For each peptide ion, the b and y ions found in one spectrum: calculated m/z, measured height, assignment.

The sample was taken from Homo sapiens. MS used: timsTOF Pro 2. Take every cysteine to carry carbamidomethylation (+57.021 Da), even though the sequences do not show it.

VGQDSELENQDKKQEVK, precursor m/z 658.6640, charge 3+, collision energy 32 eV
285.1557 999 b3
623.3253 709 y10++
744.3887 634 y12++
759.4723 634 y6
787.9047 526 y13++
800.3841 526 b14++
845.4182 709 y14++
914.4396 666 b16++
937.9581 601 y16++
1215.5125 129 b11

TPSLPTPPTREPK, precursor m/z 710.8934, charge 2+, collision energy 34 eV
244.1656 526 y2
399.2238 371 b4
496.2766 358 b5
529.3093 405 y4
597.3243 446 b6
727.4097 203 y6
824.4625 574 y7
892.4775 142 b9
925.5101 257 y8
1022.5629 999 y9
1048.5786 209 b10
1135.6470 324 y10
1177.6212 277 b11
1222.6790 405 y11

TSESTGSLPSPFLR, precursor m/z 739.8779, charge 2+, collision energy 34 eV
288.2030 82 y2
318.1296 156 b3
405.1616 37 b4
435.2714 81 y3
506.2093 93 b5
532.3242 44 y4
563.2308 133 b6
619.3562 240 y5
650.2628 136 b7
716.4090 999 y6
763.3469 187 b8
829.4930 141 y7
860.3996 72 b9
916.5251 91 y8
947.4316 62 b10
973.5466 358 y9
1074.5942 82 y10
1161.6262 93 y11
1191.5529 18 b12
1290.6688 63 y12

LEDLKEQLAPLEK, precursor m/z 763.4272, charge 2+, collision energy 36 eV
276.1554 348 y2
358.1609 678 b3
389.2395 464 y3
471.2449 919 b4
486.2922 999 y4
557.3293 285 y5
599.3399 366 b5
670.4134 232 y6
728.3825 375 b6
798.4720 312 y7
856.4411 473 b7
927.5146 544 y8
969.5251 366 b8
1040.5623 419 b9
1055.6095 544 y9
1137.6150 98 b10

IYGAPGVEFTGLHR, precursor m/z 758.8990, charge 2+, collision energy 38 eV
277.1547 275 b2
312.1779 179 y2
334.1761 449 b3
405.2133 405 b4
425.2619 145 y3
482.2834 31 y4
502.2660 164 b5
559.2875 130 b6
583.3311 130 y5
658.3559 164 b7
730.3995 272 y6
787.3985 136 b8
859.4421 220 y7
934.4669 102 b9
958.5105 309 y8
1015.5320 213 y9
1112.5847 999 y10
1183.6218 124 y11
1240.6433 130 y12
1403.7067 145 y13